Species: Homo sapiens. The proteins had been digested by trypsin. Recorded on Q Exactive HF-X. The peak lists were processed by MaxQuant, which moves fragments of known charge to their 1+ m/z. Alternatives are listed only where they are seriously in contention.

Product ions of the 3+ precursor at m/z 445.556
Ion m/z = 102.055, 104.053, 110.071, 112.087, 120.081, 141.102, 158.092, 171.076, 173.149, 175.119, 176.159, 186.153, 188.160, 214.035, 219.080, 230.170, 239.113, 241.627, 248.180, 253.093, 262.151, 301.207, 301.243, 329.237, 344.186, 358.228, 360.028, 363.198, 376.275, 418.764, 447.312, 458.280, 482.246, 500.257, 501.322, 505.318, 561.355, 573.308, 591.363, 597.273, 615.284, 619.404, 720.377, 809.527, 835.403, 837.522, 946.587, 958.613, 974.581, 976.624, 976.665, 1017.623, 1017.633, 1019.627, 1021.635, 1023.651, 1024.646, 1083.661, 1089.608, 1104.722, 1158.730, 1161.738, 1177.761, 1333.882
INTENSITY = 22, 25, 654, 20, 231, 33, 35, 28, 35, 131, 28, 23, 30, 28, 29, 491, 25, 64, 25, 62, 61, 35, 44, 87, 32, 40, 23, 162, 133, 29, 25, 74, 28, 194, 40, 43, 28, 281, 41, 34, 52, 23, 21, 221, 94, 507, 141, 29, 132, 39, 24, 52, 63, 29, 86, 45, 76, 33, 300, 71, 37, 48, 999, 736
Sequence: [+229.1629]-VEDFDHTSR
Confidence: firm
Alternative assignments: -
Modified residues: a TMT 6/10/11-plex tag on the N-terminus | Molecular formula: C54[13C]4H88N15[15N]O20 | Calculated monoisotopic mass: 1333.6465 Da | Bond coverage: 8 of 8 | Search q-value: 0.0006 | From protein: OTU domain-containing protein 4 (OTUD4, Q01804) | Residues: 427-435 | Protein's organism: Homo sapiens | Precursor neutral mass: 1333.646 Da
Assigned peaks:
  110.07 imm(H)
  230.17 intact tag
  573.31 b3
  120.08 imm(F)
  500.26 y4
  363.20 y3
  175.12 y1
  835.40 b5
  329.24 b1
  458.28 b2
  241.63 y4-H2O 2+
  262.15 y2
  615.28 y5
  301.24 a1
  158.09 y1-NH3
  597.27 y5-H2O
  482.25 y4-H2O
  102.06 imm(E)
  720.38 b4
  112.09 imm(R-NH3)